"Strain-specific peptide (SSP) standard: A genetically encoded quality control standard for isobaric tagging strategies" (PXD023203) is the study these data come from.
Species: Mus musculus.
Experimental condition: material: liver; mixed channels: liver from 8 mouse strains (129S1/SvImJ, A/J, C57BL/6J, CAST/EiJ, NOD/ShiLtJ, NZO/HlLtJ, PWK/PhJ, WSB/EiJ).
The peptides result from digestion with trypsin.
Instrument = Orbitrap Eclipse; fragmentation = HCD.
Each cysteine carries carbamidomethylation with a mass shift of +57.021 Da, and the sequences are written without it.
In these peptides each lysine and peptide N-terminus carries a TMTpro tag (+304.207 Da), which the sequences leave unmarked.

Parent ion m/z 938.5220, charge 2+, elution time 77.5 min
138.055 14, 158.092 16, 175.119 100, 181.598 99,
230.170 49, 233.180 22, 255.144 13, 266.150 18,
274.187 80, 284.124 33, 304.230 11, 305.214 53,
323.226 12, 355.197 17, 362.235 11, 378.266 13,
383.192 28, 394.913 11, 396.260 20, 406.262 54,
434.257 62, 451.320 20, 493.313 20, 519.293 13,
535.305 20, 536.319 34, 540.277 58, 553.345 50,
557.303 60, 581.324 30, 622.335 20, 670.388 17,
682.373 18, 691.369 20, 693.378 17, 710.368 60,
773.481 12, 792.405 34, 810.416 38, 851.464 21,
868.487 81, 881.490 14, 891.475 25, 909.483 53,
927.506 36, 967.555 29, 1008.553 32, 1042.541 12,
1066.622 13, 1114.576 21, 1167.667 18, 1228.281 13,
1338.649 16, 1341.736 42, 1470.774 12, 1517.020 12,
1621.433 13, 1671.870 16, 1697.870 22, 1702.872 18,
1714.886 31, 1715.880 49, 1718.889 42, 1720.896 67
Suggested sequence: TESSTVVPTLPGEVR - 99%
Mods: only the fixed ones | Molecular formula: C75[13C]7H139N19[15N]2O28 | Precursor error: +1.1 ppm | Share of listed intensity explained: 49% | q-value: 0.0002 | From protein: Ceruloplasmin (Cp, Q61147) | Protein positions: 836-850 | Order taken from the database: P8-T9, P11-E13
Ions assigned: y1-NH3 at 158.092, y1 at 175.119, y2 at 274.187, int(PGE) at 284.124, whole tag at 305.214, a1 at 378.266, int(PGEV) at 383.192, b1 at 406.262, b2 at 535.305, y5-NH3 at 540.277, y5 at 557.303, b3 at 622.335, y6 at 670.388, b5-H2O at 792.405, b5 at 810.416, y8-NH3 at 851.464, y8 at 868.487, a6 at 881.490, b6-H2O at 891.475, b6 at 909.483, y9 at 967.555, b7 at 1008.553, y10 at 1066.622, y11 at 1167.667, y13 at 1341.736, y14 at 1470.774